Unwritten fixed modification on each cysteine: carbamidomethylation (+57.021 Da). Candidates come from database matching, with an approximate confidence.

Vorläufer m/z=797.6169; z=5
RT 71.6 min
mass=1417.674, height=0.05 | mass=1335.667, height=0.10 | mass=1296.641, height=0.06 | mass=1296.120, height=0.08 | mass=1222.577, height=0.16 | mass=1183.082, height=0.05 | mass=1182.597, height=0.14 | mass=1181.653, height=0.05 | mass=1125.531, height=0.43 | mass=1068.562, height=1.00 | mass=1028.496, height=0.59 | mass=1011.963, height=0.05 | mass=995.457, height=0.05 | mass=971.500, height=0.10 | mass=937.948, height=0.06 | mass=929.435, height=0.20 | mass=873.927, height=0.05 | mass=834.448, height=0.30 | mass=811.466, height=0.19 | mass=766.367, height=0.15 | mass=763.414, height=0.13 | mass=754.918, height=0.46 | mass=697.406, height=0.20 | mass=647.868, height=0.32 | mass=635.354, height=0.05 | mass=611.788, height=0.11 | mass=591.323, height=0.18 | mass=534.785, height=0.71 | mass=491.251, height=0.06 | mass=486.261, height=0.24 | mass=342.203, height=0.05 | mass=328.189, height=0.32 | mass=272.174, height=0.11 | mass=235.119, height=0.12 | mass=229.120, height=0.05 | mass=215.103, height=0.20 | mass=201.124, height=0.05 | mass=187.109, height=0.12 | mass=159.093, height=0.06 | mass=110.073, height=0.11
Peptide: GNWATHVYVPYEAKEEFLDLLDVLLPHAQTYVPR (prob. 99%)
PTMs: none
Error: +5.6 ppm
Protein's organism: Homo sapiens
Measured neutral mass: 3983.048 Da
Order taken from the database: G1-V7, Y11-E12, A13-E16, F17-L20, T30-V32, P33-R34
Ions assigned:
m/z 272.174: y2
m/z 635.354: y5
m/z 763.414: y6
m/z 834.448: y7
m/z 971.500: y8
m/z 486.261: y8++
m/z 1068.562: y9
m/z 534.785: y9++
m/z 1181.653: y10
m/z 591.323: y10++
m/z 647.868: y11++
m/z 697.406: y12++
m/z 754.918: y13++
m/z 811.466: y14++
m/z 766.367: b7
m/z 929.435: b8
m/z 1028.496: b9
m/z 1125.531: b10
m/z 1417.674: b12
m/z 937.948: b16++
m/z 1296.120: b22++
m/z 187.109: int DV-CO
m/z 201.124: int LD-CO
m/z 215.103: int DV
m/z 229.120: int LD
m/z 235.119: int PH
m/z 328.189: int LDV
m/z 342.203: int LDL
m/z 110.073: H immonium
m/z 159.093: W immonium

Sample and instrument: The sample comes from Homo sapiens. Proteins were digested with trypsin. Which fragmentation method? HCD.